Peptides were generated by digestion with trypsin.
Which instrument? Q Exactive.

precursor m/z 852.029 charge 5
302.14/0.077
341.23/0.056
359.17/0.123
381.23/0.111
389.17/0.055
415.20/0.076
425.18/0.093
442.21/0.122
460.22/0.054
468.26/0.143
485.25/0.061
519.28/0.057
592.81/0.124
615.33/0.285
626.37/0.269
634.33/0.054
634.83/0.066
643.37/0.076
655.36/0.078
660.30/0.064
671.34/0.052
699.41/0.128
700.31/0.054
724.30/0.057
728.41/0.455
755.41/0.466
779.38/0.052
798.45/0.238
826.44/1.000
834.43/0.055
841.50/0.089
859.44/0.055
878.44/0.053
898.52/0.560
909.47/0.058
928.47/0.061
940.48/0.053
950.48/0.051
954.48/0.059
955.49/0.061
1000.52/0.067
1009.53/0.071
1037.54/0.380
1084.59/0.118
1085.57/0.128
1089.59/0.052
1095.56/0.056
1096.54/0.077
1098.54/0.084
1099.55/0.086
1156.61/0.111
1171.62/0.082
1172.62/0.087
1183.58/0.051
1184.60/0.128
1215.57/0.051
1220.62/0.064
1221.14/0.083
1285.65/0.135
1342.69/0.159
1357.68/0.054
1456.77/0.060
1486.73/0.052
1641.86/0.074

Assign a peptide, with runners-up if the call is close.
ALRLGDEAPNFTAETTEGTINFHEWLGNSWGILFSHPK
Match confidence: high, 99%

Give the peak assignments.
826.44 b8 | 898.52 y8 | 755.41 b7 | 728.41 y6 | 1037.54 b10 | 615.33 y5 | 626.37 b6 | 798.45 a8 | 1342.69 y12 | 468.26 y4 | 1285.65 b12 | 1184.60 b11 | 592.81 b11(2+) | 359.17 internal PNF | 1084.59 y9 | 381.23 y3 | 841.50 y7 | 1172.62 y10 iso1 | 1171.62 y10 | 302.14 internal TAE | 1641.86 y14 | 634.83 b12-NH3(2+) | 660.30 internal PNFTAE | 1220.62 y21(2+) | 485.25 internal LFSH | 954.48 y16(2+) | 519.28 b10(2+) | 341.23 b3 | 634.33 b12-H2O(2+) | 460.22 internal PNFT | 1183.58 y20-NH3(2+)

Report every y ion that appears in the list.
y3, y4, y5, y6, y7, y8, y9, y10, y12, y14, y16 and y21.

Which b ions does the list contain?
b3, b6, b7, b8, b10, b11 and b12.

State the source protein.
Peroxiredoxin (bcp3, A0A0K2GCR5), residues 2 to 39.